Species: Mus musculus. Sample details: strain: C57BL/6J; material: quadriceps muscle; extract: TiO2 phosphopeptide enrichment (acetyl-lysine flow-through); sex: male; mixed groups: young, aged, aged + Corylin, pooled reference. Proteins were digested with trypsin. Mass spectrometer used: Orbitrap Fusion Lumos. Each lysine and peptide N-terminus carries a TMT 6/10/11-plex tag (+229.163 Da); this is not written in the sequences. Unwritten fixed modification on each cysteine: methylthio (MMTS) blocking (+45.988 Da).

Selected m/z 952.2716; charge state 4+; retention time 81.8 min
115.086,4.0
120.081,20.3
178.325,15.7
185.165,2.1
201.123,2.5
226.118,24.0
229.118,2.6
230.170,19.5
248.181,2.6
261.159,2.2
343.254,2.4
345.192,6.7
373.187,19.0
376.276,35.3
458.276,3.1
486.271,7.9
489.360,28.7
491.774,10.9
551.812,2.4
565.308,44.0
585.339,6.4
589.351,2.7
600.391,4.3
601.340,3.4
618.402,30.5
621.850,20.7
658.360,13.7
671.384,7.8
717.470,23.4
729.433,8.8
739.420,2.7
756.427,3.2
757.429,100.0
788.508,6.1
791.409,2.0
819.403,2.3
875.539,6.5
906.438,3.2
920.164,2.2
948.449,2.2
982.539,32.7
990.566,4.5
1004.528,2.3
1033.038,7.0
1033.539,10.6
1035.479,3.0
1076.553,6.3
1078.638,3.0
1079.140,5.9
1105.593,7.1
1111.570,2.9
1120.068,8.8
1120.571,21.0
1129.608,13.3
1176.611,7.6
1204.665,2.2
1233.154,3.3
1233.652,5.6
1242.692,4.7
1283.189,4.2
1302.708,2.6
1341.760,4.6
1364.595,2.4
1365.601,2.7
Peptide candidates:
1) IEEGVPQFLVLISSGKSDDEVDDSAVELK, 99%
Modifications: only the fixed ones
Elemental formula: C160[13C]12H280N35[15N]3O57
Calculated monoisotopic mass: 3805.0493 Da
Share of listed intensity explained: 77%
Protein's organism: Mus musculus
Neutral mass: 3805.057 Da
Residues whose order the peaks leave open: P6-Q7, S17-E20
Ions assigned: 120.081 is imm. F; 201.123 is internal IS; 226.118 is internal PQ; 229.118 is internal EV; 230.170 is tag ion; 261.159 is internal FL; 343.254 is b1; 373.187 is internal PQF; 376.276 is y1; 486.271 is internal PQFL; 489.360 is y2; 585.339 is internal PQFLV; 589.351 is internal SSGK; 600.391 is y3-H2O; 601.340 is b3; 618.402 is y3; 658.360 is b4; 717.470 is y4; 729.433 is a5; 739.420 is b5-H2O; 757.429 is b5; 788.508 is y5; 875.539 is y6; 982.539 is b7; 990.566 is y7; 1004.528 is y14 2+; 1033.038 is y15 2+; 1033.539 is y15 2+ M+1; 1076.553 is y16 2+; 1078.638 is b16 2+; 1079.140 is b16 2+ M+1; 1105.593 is y8; 1120.068 is y17 2+; 1120.571 is y17 2+ M+1; 1129.608 is b8; 1176.611 is y18 2+; 1204.665 is y9; 1233.154 is y19 2+; 1233.652 is y19 2+ M+1; 1242.692 is b9; 1341.760 is b10